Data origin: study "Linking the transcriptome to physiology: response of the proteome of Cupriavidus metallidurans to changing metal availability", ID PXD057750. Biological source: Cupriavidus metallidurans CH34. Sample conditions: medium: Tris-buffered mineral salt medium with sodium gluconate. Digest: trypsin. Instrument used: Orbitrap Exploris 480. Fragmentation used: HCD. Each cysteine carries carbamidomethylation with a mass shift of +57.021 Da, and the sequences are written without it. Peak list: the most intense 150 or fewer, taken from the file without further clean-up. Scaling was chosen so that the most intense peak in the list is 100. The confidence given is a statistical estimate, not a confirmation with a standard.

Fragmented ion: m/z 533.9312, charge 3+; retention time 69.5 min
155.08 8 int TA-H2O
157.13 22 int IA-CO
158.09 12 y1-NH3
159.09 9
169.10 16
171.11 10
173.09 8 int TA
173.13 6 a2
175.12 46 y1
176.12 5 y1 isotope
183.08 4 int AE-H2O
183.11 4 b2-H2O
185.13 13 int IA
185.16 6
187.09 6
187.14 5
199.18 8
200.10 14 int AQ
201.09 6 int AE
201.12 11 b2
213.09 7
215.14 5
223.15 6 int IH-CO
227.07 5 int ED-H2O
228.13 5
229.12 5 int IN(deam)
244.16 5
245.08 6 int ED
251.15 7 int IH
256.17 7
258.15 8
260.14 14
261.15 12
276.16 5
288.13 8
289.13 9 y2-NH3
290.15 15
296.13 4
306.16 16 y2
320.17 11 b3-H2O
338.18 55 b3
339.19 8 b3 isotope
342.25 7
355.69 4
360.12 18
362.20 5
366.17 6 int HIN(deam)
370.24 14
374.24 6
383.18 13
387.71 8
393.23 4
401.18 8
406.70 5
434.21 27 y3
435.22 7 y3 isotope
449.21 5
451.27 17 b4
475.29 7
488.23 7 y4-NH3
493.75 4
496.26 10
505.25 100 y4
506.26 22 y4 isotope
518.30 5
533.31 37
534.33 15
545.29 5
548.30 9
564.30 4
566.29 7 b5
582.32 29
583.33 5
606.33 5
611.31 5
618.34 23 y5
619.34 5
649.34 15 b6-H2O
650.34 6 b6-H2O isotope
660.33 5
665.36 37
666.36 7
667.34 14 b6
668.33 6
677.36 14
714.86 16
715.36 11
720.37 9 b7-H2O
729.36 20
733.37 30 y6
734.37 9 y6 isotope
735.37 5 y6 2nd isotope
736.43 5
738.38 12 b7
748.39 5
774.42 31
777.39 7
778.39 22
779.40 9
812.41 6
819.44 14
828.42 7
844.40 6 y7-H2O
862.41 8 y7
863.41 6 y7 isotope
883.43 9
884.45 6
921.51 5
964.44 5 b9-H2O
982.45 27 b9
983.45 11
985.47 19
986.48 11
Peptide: SIHIN(deam)TAEDIAQMR, firm
Mods: deamidation on N5; Explained intensity: 49%; Backbone bonds with an ion: 12 of 13; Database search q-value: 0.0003; Species: Cupriavidus metallidurans; Observed mass: 1598.772 Da; Residues whose order the peaks leave open: S1-I2